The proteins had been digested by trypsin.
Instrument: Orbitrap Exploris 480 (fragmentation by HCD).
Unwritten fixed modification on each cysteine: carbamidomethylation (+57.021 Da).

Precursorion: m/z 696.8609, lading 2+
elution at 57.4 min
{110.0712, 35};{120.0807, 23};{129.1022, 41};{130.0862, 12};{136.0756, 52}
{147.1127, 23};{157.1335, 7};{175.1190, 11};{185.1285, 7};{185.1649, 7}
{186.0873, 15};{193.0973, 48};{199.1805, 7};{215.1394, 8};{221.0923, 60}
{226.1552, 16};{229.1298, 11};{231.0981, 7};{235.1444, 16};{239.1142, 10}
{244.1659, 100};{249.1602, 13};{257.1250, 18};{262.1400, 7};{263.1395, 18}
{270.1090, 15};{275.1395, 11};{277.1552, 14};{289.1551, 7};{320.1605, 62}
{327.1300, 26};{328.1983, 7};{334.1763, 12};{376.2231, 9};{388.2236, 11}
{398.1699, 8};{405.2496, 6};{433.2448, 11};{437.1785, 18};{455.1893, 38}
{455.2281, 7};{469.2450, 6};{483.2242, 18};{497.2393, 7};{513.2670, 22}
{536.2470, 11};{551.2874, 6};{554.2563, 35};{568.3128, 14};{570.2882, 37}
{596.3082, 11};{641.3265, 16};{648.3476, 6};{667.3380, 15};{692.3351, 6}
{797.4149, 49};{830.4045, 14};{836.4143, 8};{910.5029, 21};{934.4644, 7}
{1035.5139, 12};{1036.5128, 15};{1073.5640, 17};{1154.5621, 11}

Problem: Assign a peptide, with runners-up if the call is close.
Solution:
#1 GYVYLVGAGPGDPK	high, 99%

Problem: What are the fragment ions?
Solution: y_2 = 244.1659, b_3 = 320.1605, b_2 = 221.0923, imm Y = 136.0756, y_9 = 797.4149, a_2 = 193.0973, y_1-H2O = 129.1022, y_6 = 570.2882, internal GPGD = 327.1300, y_1 = 147.1127, y_5 = 513.2670, y_10 = 910.5029, b_4 = 483.2242, internal YV = 263.1395, y_11 = 1073.5640, internal YV-CO = 235.1444, y_2-H2O = 226.1552, y_7 = 641.3265, internal PGD = 270.1090, internal YL = 277.1552, a_5 = 568.3128, internal YL-CO = 249.1602, y_1-NH3 = 130.0862, b_5 = 596.3082, internal YLVG = 433.2448, internal VYL = 376.2231, a_4 = 455.2281
Probable second peptide in the scan: AGGAVAQAFDQIDK (2+, m/z 695.85): b_3 = 186.0873, b_4 = 257.1250, y_2 = 262.1400, y_7 = 836.4143, y_9 = 1035.5139